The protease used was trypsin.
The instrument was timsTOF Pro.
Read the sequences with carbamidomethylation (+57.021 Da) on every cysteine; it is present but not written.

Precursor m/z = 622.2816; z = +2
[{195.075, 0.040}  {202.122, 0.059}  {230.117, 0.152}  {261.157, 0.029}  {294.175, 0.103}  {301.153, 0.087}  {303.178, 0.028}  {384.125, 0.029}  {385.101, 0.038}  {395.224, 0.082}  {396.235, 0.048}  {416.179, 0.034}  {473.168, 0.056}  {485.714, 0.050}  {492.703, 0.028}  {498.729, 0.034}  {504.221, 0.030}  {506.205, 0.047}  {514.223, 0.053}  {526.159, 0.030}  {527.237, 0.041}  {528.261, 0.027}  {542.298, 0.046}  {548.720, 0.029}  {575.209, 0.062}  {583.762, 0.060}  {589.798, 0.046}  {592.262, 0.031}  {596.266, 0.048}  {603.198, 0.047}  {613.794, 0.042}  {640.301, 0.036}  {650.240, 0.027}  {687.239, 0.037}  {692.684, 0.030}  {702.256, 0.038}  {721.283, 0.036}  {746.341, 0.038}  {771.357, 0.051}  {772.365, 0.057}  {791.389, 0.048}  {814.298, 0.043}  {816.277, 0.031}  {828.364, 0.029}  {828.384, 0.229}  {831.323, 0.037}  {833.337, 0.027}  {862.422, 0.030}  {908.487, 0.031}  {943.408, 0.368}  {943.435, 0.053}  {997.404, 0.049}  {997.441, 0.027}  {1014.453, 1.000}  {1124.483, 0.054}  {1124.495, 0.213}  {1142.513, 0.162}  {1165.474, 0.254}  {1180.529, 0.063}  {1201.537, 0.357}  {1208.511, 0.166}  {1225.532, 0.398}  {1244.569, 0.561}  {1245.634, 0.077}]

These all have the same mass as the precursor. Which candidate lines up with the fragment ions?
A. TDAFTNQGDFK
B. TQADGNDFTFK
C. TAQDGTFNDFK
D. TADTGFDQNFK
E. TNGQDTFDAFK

Choice B, TQADGNDFTFK. The number of matched b and y ions is 1 for A, 11 for B, 6 for C, 1 for D and 1 for E.

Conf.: confident
Marked peaks: 1014.453: y9 | 943.408: y8 | 828.384: y7 | 1124.495: y10-H2O | 1142.513: y10 | 230.117: b2 | 301.153: b3 | 395.224: y3 | 202.122: a2 | 771.357: y6 | 542.298: y4 | 702.256: b7 | 831.323: b8-H2O | 640.301: y5-NH3 | 416.179: b4 | 498.729: y9-H2O++ | 997.441: y9-NH3